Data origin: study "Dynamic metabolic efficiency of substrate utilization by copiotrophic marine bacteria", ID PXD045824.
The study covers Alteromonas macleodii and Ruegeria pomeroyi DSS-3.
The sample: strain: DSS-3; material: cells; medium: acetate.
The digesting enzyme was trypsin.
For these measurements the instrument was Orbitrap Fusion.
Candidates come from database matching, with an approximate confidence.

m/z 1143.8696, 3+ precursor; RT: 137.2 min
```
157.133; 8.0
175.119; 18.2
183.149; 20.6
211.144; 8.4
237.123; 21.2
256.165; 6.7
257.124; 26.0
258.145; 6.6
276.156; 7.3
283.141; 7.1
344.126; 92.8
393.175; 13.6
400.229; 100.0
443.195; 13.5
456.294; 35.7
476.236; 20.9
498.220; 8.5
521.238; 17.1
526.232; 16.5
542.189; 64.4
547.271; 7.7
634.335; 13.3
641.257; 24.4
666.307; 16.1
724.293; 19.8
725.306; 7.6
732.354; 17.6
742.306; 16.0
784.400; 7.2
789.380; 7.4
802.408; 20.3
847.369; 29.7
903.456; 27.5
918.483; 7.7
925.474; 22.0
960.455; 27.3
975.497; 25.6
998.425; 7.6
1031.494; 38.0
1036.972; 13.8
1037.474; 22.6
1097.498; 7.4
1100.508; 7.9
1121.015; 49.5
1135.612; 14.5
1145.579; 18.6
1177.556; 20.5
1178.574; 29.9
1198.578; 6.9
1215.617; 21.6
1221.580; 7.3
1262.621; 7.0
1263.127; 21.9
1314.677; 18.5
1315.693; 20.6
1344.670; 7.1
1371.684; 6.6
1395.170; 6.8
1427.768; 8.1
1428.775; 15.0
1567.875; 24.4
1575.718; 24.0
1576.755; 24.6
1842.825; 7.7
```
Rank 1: GVVFDTGGISLKPAAGMEDMTMDMGGAGVVAGTMR
Conf.: 60%
Other candidates: other, 40%
Assigned peaks:
975.497  y(11)
175.119  y(1)
634.335  y(6)
918.483  y(10)
1221.580  y(13)
256.165  b(3)
Probably co-isolated: TYQQPLATPANWQTGQDVIVALALDNAAAEEK [z=3] - y(2) 276.156, b(3) 393.175, y(4) 476.236, b(4) 521.238, y(5) 547.271, y(7) 732.354, b(7) 802.408, b(8) 903.456, y(10) 1031.494, y(12) 1215.617, y(14) 1427.768